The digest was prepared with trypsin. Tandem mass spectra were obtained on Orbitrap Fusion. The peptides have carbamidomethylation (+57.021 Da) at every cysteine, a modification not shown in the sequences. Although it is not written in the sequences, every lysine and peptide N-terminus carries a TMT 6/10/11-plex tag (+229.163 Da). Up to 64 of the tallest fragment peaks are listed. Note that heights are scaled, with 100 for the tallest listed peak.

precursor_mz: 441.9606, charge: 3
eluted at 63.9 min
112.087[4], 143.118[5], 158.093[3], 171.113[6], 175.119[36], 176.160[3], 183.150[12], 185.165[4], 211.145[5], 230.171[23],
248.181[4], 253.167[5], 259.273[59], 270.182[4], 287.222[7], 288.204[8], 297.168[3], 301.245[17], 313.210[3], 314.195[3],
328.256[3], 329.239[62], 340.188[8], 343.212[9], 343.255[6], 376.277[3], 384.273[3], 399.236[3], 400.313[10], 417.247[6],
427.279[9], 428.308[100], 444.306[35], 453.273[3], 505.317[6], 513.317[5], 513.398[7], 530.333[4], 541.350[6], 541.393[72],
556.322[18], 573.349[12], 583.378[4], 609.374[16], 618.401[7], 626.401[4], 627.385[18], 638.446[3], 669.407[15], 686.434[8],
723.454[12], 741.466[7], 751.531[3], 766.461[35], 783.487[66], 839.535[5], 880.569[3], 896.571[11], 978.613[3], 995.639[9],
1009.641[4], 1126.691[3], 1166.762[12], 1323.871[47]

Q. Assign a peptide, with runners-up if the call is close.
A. {"VVIPIELRR": "high, 99%"}

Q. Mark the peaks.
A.
428.308 → b_2
541.393 → b_3
783.487 → y_6
329.239 → b_1
1323.871 → p
175.119 → y_1
766.461 → y_6-NH3
444.306 → y_3
230.171 → intact tag
556.322 → y_4-NH3
301.245 → a_1
609.374 → int(PIELR)
669.407 → y_5-NH3
573.349 → y_4
183.150 → int(IP-CO)
896.571 → y_7
400.313 → a_2
995.639 → y_8
427.279 → y_3-NH3
686.434 → y_5
340.188 → int(PIE)
513.398 → a_3
211.145 → int(IP)
112.087 → immonium R-NH3
158.093 → y_1-NH3
880.569 → b_6
313.210 → y_2-H2O
751.531 → b_5
399.236 → int(ELR)
978.613 → y_8-NH3
314.195 → y_2-NH3
453.273 → int(IPIE)
638.446 → b_4

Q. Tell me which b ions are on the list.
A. b1, b2, b3, b4, b5 and b6.

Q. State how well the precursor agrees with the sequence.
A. The calculated value is m/z 441.9606, and the resulting error is -0.1 ppm.

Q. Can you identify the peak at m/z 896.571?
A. Ion y_7 is the peak at m/z 896.571: the last 7 residues (IPIELRR), charge 1+.

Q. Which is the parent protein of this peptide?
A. Transition state regulatory protein AbrB (abrB, P08874), residues 18 to 26.